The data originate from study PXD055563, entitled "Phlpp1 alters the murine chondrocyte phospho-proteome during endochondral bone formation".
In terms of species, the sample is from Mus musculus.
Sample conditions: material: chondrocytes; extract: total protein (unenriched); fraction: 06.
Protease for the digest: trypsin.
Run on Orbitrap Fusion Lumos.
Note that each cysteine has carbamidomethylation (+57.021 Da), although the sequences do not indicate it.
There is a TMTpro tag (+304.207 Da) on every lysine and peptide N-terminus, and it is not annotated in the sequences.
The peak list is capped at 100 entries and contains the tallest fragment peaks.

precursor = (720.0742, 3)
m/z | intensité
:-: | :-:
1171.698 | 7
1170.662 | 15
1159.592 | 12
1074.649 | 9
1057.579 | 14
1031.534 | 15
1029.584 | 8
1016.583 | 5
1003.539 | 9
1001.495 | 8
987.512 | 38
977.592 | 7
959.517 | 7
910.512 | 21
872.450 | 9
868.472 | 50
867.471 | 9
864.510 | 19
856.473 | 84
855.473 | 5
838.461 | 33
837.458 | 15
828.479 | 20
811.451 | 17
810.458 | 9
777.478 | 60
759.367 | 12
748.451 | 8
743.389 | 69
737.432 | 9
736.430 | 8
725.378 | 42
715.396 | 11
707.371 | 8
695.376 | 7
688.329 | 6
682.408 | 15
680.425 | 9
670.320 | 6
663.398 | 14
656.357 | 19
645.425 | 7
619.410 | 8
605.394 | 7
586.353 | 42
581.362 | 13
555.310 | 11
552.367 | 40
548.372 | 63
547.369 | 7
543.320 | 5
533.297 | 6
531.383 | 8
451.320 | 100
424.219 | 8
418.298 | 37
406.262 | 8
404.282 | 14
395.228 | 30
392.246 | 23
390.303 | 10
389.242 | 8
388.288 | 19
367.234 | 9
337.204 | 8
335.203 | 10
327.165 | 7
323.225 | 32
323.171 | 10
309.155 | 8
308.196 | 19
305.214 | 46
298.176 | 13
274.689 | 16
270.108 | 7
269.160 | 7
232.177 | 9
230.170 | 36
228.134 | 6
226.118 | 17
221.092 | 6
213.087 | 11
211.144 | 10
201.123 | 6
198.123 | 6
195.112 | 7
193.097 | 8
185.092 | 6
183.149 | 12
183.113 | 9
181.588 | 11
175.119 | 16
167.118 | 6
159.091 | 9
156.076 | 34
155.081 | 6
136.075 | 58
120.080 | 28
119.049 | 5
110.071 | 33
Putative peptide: SYTSLMPPLSPQTK
Confidence: 99%
Modified residues: only the fixed ones
Calculated monoisotopic mass: 2157.2001 Da
Precursor error: +0.3 ppm
Intensity explained: 48%
Bonds covered: 13 of 13
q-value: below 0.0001
Protein match: Ras association (RalGDS/AF-6) and pleckstrin homology domains 1 (Raph1, F2Z3U3)
Residues: 602-615
Observed mass: 2157.201 Da
Residues whose order the peaks leave open: none
Assignments: 451.32 y1, 856.47 b5, 743.39 b4, 777.48 y4, 136.08 Y immonium, 305.21 tag ion, 586.35 y8 2+, 725.38 b4-H2O, 552.37 y2, 987.51 b6, 838.46 b5-H2O, 395.23 internal PPLS, 392.25 b1, 828.48 a5, 308.20 internal PPL, 656.36 b3, 864.51 y5, 663.40 y3-NH3, 298.18 internal PLS, 555.31 b2, 715.40 a4, 680.43 y3, 1074.65 y7, 389.24 y4 2+, 309.16 internal PQT-H2O, 977.59 y6, 327.17 internal PQT, 1171.70 y8, 959.52 a6